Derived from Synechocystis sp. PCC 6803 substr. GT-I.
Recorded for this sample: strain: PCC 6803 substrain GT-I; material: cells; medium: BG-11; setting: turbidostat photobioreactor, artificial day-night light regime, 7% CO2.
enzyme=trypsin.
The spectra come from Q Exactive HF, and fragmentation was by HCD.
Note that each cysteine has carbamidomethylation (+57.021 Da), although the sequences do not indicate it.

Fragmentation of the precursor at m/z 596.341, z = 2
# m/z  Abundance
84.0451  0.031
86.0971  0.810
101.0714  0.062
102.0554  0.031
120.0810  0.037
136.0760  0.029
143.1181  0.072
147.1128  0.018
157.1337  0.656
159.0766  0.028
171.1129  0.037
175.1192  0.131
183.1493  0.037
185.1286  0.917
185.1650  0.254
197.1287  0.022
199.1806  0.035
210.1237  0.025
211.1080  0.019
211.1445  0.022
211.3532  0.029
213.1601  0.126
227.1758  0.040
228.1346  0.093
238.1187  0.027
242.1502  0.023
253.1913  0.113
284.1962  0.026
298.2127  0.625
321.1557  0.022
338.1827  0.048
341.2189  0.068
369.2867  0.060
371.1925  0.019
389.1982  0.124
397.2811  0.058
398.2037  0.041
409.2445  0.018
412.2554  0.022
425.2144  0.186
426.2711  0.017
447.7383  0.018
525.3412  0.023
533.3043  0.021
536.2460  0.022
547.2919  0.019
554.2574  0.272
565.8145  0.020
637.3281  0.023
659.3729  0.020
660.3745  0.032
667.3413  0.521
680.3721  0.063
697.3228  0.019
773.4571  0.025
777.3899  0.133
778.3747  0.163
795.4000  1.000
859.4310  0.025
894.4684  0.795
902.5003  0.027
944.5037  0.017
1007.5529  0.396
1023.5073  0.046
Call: ALLVQLESYR (prob. 99%)
PTMs: none; Elemental formula: C54H90N14O16; Theoretical neutral mass: 1190.6659 Da; Source protein: GDP-L-fucose synthase (fcl, P72585); Residues: 145-154; Precursor neutral mass: 1190.667 Da; Residues the ladder does not order: A1-L2
Fragment annotation: 84.0451: imm E-H2O; 86.0971: imm L/I; 101.0714: imm Q; 102.0554: imm E; 136.0760: imm Y; 157.1337: a2+; 175.1192: y1+; 185.1286: b2+; 185.1650: internal LV-CO; 199.1806: internal LL-CO; 213.1601: internal LV; 227.1758: internal LL; 228.1346: internal VQ; 242.1502: internal QL; 298.2127: b3+; 321.1557: y2-NH3+; 338.1827: y2+; 341.2189: internal LVQ; 369.2867: a4+; 371.1925: internal QLE; 389.1982: y6-H2O++; 397.2811: b4+; 398.2037: y6++; 425.2144: y3+; 447.7383: y7++; 525.3412: b5+; 536.2460: y4-H2O+; 554.2574: y4+; 667.3413: y5+; 777.3899: y6-H2O+; 778.3747: y6-NH3+; 795.4000: y6+; 894.4684: y7+; 1007.5529: y8+